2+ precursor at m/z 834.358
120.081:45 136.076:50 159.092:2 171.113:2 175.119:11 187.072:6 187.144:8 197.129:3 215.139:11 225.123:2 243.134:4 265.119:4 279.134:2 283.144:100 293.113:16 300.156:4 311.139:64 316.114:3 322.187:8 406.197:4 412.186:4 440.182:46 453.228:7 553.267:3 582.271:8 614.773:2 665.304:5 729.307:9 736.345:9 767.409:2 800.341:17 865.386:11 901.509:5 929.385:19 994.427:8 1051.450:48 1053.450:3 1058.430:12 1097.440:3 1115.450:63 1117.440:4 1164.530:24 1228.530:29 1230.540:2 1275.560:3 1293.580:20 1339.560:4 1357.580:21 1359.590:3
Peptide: FYELGEEAM[+15.9949]EMFR (0.99)
Formula: C74H106N16O24S2
Calculated mass: 1666.7007 Da
Bonds covered: 11 of 12
Protein: Potassium voltage-gated channel subfamily A member 2 (Kcna2, P63141)
Matched peaks:
  283.144 a2
  311.139 b2
  1115.450 y9
  136.076 immonium Y
  1051.450 y9-CH4SO
  440.182 b3
  120.081 immonium F
  1228.530 y10
  1164.530 y10-CH4SO
  1357.580 y11
  1293.580 y11-CH4SO
  929.385 y7
  800.341 y6
  293.113 int(YE)
  1058.430 y8
  175.119 y1
  215.139 int(EL-CO)
  865.386 y7-CH4SO
  729.307 y5
  736.345 y6-CH4SO
  322.187 y2
  582.271 y4
  994.427 y8-CH4SO
  453.228 y3
  187.072 int(GE)
  665.304 y5-CH4SO
  243.134 int(EL)
  265.119 int(YE-CO)
  300.156 int(ELG)
  406.197 int(YEL)
  412.186 a3
  1339.560 y11-H2O
  316.114 int(GEE)
  553.267 b4
  1097.440 y9-H2O
  171.113 int(LG)
  225.123 int(EL-H2O)
  614.773 y10++

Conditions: Taxon: Mus musculus. Sample conditions: material: brain. Proteins were digested with trypsin. The experiment used Q Exactive as its mass spectrometer.